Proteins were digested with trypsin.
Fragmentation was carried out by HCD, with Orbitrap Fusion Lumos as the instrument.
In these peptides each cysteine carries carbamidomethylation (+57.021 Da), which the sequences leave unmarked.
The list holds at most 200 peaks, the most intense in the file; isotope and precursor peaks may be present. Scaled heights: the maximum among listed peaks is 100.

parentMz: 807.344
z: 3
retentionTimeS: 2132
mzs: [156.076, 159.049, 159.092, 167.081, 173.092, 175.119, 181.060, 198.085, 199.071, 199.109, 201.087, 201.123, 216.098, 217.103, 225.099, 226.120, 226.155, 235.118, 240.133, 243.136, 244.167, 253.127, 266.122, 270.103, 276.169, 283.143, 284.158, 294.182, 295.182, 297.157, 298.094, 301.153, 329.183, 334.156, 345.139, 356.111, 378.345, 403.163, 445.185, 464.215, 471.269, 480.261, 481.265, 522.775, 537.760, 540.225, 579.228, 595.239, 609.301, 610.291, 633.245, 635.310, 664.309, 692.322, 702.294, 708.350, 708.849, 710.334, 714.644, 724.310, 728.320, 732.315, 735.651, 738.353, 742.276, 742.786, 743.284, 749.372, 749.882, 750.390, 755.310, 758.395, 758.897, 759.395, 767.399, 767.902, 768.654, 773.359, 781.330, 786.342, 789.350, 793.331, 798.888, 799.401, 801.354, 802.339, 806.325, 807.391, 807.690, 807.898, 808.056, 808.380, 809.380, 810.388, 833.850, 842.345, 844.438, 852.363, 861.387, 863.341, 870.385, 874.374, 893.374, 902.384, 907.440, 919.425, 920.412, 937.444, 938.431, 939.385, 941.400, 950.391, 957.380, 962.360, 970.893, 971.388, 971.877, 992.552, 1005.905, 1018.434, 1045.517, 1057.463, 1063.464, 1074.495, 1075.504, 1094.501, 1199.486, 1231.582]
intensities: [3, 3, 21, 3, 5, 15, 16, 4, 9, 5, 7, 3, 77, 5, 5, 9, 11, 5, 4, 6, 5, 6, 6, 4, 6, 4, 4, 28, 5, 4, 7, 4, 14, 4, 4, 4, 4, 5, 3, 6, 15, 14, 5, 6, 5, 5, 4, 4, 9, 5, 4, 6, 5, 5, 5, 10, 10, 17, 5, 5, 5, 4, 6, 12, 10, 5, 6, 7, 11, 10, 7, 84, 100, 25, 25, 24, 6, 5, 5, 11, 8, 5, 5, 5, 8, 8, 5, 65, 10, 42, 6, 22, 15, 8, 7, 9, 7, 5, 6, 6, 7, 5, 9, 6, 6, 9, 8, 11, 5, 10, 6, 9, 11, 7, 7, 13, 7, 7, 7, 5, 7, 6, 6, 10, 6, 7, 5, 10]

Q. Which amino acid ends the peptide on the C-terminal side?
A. Lysine (K).

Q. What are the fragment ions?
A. 294.18 -> y2 +FK; 480.26 -> y3 +W; 609.30 -> y4 +E; 738.35 -> y5 +E; 937.44 -> y7 +QA; 1074.50 -> y8 +H; 537.76 -> y8 2+; 732.32 -> y11 2+ +QNM(ox); 216.10 -> b2 +SQ; 329.18 -> b3 +L; 755.31 -> b6 +ECH; 842.35 -> b7 +S; 957.38 -> b8 +D; 1199.49 -> b10 +QN; 742.28 -> b12 2+ +M(ox)H; 970.89 -> b16 2+; 276.17 -> y2-H2O; 919.43 -> y7-H2O; 920.41 -> y7-NH3; 1057.46 -> y8-NH3; 781.33 -> y12-NH3 2+; 893.37 -> y14-NH3 2+; 198.09 -> b2-H2O; 199.07 -> b2-NH3; 962.36 -> b16-NH3 2+; 403.16 -> int. LEC; 540.23 -> int. LECH; 159.09 -> imm(W); 217.10 -> b2 isotope; 295.18 -> y2 isotope; 481.27 -> y3 isotope; 971.39 -> b16 2+ isotope; 1075.50 -> y8 isotope

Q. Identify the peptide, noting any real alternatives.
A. SQLECHSDQNM(ox)HQAEEWFK 99%

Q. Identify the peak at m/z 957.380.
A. The m/z 957.380 peak is b8, meaning the first 8 residues (SQLECHSD), charge 1+.

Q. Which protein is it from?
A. Neurofilament medium polypeptide (Nefm, P08553), residues 273 to 291.

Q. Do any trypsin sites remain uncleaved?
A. No, none.

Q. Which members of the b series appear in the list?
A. b2, b3, b6, b7, b8, b10, b12 and b16.